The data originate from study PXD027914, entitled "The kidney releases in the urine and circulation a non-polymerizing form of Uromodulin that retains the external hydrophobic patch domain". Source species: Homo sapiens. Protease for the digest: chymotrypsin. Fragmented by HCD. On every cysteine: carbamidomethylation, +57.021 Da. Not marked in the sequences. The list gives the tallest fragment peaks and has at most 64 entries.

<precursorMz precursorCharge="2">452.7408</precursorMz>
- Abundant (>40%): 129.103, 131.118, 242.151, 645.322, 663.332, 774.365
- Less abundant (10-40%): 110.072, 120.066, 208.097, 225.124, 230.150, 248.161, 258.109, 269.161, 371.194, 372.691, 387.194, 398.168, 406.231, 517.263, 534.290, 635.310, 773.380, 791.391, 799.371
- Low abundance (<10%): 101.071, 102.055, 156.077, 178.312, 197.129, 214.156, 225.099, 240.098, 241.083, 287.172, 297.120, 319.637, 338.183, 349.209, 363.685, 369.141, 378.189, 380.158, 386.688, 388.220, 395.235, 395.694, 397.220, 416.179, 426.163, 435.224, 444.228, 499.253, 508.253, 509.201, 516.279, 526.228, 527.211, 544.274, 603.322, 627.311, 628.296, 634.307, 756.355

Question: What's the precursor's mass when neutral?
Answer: Applying (m/z − 1.00728) × 2 yields 903.467 Da.

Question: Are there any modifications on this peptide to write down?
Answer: None.

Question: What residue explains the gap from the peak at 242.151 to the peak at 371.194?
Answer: Here the gap is 129.043, a match for glutamate (E) with its residue mass of 129.043.

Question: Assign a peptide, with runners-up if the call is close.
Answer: LQEQGTKT, probability 0.99

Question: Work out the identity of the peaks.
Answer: 120.07 = y1; 248.16 = y2; 349.21 = y3; 406.23 = y4; 534.29 = y5; 663.33 = y6; 791.39 = y7; 242.15 = b2; 371.19 = b3; 499.25 = b4; 102.06 = y1-18; 230.15 = y2-18; 388.22 = y4-18; 516.28 = y5-18; 517.26 = y5-17; 645.32 = y6-18; 773.38 = y7-18; 774.37 = y7-17; 387.19 = y7-18^2+; 225.12 = b2-17; 214.16 = a2; 444.23 = precursor-17^2+; 240.10 = int QE-18; 258.11 = int QE; 269.16 = int GTK-18; 287.17 = int GTK; 416.18 = int EQGT; 101.07 = imm(Q)

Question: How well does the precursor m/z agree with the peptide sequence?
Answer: Since the calculated m/z is 452.7404, the error works out to +1.0 ppm.

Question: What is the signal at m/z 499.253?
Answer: The peak at m/z 499.253 is b4: the first 4 residues (LQEQ), charge 1+.